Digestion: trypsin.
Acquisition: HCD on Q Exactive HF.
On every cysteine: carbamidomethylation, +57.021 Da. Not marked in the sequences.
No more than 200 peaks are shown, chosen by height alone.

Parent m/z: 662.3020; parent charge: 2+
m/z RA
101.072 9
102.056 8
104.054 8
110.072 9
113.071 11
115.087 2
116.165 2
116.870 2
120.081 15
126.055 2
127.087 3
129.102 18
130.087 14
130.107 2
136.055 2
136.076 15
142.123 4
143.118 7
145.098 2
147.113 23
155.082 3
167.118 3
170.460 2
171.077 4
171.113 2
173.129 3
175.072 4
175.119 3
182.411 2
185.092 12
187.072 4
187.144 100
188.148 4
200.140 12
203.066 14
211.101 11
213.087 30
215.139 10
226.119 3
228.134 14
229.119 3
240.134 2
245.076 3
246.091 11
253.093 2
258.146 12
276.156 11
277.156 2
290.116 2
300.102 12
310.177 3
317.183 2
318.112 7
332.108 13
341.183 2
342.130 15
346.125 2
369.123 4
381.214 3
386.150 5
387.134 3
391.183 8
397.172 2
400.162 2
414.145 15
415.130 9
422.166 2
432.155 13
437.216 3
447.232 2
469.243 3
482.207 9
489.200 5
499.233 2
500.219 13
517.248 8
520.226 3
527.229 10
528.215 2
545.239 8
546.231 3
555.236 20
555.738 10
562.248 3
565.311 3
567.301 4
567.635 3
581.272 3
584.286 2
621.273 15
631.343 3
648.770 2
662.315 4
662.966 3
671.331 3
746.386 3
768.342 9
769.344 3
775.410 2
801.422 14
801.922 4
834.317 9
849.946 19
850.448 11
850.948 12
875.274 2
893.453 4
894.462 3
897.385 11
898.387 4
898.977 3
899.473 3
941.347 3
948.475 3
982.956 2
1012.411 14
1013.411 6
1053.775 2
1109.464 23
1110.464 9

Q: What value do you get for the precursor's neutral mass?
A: 1322.589 Da = 2 × (m/z − 1.00728).

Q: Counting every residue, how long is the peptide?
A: The peptide is 11 residues long.

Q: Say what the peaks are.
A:
- imm. E, 102.06
- imm. F, 120.08
- y1-H2O, 129.10
- y1-NH3, 130.09
- y1-H2O isotope, 130.11
- y1, 147.11
- a2, 187.14
- a2 isotope, 188.15
- b2, 215.14
- y2-H2O, 258.15
- y2, 276.16
- int PDE, 342.13
- int TED, 346.13
- y3, 391.18
- int PDEF, 489.20
- y4, 520.23
- y9-H2O(2+), 546.23
- y9(2+), 555.24
- y9(2+) isotope, 555.74
- y5, 621.27
- y6, 768.34
- y6 isotope, 769.34
- y7, 897.39
- y7 isotope, 898.39
- y8, 1012.41
- y8 isotope, 1013.41
- y9, 1109.46
- y9 isotope, 1110.46

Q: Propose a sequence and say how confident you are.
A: TIPDEFTEDEK
Estimated confidence: confident

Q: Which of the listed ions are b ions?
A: b2.

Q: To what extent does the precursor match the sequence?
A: Calc. m/z 662.3012, error +1.2 ppm.